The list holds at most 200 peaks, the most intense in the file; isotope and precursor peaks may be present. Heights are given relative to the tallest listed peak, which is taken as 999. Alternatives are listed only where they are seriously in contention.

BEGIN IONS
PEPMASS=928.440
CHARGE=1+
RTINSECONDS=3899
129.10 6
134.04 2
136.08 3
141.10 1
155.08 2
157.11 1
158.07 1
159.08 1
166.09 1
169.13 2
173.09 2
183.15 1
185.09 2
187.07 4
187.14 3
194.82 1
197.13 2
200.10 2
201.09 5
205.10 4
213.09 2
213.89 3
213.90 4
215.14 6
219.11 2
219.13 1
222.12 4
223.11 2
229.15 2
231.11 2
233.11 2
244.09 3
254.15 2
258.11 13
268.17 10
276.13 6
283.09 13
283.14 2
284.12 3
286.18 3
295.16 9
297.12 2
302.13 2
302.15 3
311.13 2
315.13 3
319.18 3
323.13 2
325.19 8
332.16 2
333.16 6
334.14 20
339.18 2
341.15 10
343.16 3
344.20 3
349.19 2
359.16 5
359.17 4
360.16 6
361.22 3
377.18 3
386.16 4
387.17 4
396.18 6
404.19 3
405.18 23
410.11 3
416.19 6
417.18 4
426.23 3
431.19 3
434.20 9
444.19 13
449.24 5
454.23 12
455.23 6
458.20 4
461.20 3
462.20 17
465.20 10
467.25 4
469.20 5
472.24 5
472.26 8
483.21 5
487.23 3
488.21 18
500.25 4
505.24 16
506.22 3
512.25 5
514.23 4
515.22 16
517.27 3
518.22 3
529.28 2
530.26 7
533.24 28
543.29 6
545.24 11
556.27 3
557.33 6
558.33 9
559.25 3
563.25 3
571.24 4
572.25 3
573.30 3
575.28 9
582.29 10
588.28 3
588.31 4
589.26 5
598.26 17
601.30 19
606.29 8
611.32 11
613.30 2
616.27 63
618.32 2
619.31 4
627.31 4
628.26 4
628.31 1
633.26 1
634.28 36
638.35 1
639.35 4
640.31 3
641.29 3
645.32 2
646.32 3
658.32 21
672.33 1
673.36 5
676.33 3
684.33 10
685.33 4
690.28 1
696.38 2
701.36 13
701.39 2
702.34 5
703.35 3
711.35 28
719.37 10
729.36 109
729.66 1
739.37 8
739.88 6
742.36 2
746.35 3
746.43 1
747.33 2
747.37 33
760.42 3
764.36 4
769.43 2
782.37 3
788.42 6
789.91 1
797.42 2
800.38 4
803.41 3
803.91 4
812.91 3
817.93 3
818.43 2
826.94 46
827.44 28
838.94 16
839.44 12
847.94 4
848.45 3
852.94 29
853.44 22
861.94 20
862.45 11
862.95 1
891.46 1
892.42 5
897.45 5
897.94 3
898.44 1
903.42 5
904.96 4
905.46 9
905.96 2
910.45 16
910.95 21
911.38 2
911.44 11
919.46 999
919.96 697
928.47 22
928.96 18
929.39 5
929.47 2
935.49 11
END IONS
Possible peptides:
- GAFGEATLY (medium, 75%)
- FEQQTLY (very low, 15%)
Measured neutral mass: 927.433 Da
Peak annotations, taking the likeliest candidate: imm. Y = 136.08, b3 = 276.13, y2 = 295.16, b4 = 333.16, a5 = 434.20, b5-H2O = 444.19, y4-H2O = 449.24, b5 = 462.20, y4 = 467.25, a6 = 505.24, b6-H2O = 515.22, b6 = 533.24, a7 = 606.29, b7-H2O = 616.27, b7 = 634.28, a8 = 719.37, b8-H2O = 729.36, b8 = 747.37, y7-H2O = 782.37, y7 = 800.38

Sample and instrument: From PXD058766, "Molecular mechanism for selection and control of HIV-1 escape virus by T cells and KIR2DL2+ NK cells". The study covers Homo sapiens and Human immunodeficiency virus 1. Experimental condition: strain: CD4.221-C*12:02; material: B lymphoblastoid cells; treatment: HIV-1 NL4-3 PolV472A infection; genotype: virus Pol V472A mutant; time: 3 days post infection; extract: HLA class I peptides (W6/32 immunoprecipitation); fraction: odd fraction pool. Digestion enzyme: none used. Spectrometer: Q Exactive HF.